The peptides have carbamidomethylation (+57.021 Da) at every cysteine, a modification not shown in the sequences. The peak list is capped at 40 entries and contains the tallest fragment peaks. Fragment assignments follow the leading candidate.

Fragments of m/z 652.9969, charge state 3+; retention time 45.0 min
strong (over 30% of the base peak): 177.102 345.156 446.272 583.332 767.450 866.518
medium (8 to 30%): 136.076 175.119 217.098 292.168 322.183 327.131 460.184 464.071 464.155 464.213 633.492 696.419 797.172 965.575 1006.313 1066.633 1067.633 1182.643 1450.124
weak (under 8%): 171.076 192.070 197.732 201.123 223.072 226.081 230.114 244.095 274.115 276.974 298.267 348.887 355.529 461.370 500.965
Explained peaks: 175.119 y_1, 446.272 y_4, 583.332 y_5, 292.168 y_5²⁺, 696.419 y_6, 767.450 y_7, 866.518 y_8, 1066.633 y_10, 226.081 b_3, 460.184 b_5, 201.123 int TV, 230.114 int TQ, 1067.633 y_10 iso1
Peptide call: [-17.0265]-QGGFSSTQDTVVALHALSR (high)
Mods: cyclisation to pyroglutamate on the N-terminus
Calculated monoisotopic mass: 1955.9701 Da
Mass error: -0.6 ppm
Bond coverage: 9 of 18
Species: Homo sapiens
Observed mass: 1955.969 Da

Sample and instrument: The sample was taken from Homo sapiens. Sample conditions: health: Merkel cell carcinoma; material: extracellular vesicles (exosomes) from cell culture; strain: MCC13. Ion dissociation was performed by HCD.